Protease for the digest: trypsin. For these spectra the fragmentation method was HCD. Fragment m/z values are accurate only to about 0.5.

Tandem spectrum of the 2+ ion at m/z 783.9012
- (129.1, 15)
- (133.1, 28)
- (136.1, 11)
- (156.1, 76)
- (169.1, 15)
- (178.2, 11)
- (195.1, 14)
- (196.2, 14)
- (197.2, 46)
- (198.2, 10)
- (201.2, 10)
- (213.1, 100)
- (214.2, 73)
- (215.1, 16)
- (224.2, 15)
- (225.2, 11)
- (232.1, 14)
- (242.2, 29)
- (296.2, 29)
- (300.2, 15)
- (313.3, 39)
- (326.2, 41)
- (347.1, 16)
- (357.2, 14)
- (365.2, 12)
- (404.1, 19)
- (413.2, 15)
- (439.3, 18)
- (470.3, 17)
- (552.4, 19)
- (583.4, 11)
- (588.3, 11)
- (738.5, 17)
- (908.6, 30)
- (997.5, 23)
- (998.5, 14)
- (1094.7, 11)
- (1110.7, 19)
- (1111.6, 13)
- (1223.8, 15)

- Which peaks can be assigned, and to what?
  156.1: y1 +H
213.1: y2 +G
326.2: y3 +I
439.3: y4 +I
552.4: y5 +L
738.5: y7 +AD
908.6: y9 +GL
1094.7: y11 +GE
242.2: b2 +QL
313.3: b3 +A
195.1: y2-H2O
224.2: b2-H2O
296.2: b3-NH3
997.5: b10-H2O
998.5: b10-H2O+i

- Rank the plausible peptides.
  QLAC[Carbamidomethyl]GEGLADLIIGH (prob. 0.99)

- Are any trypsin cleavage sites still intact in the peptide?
  No site was missed.

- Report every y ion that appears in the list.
  y1, y2, y3, y4, y5, y7, y9 and y11.

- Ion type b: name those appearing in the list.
  b2 and b3.